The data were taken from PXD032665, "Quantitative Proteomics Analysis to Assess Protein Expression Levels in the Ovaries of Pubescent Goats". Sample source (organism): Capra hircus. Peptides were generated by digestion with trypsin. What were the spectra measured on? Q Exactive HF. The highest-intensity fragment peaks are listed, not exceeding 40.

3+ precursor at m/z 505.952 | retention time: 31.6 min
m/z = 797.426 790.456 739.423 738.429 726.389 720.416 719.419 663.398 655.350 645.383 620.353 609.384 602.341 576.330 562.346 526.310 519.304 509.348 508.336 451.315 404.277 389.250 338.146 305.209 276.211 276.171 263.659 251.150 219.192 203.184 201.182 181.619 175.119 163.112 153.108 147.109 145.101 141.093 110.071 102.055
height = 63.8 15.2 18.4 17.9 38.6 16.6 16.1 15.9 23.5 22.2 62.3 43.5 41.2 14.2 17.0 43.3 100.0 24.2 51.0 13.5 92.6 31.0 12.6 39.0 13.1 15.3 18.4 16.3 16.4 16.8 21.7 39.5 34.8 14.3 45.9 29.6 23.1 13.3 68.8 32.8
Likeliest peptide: (itraq8)-VDTVAAEHLTR
Confidence: 99%
PTMs: an iTRAQ 8-plex tag on the N-terminus | Elemental formula: C58[13C]7H110N19[15N]O21 | Monoisotopic mass: 1514.8360 Da | Matched intensity: 58% | Bonds covered: 10 of 10 | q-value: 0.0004 | Stretches of unproven order: none
Annotation:
- b2, 519.304
- b1, 404.277
- Imm-H, 110.071
- y7, 797.426
- b3, 620.353
- y4, 526.310
- b3-H2O, 602.341
- y6, 726.389
- y1, 175.119
- Imm-E, 102.055
- y3, 389.250
- y5, 655.350
- y4²⁺, 263.659
- int HL, 251.150
- b4, 719.419
- y2, 276.171
- b5, 790.456
- int AEH, 338.146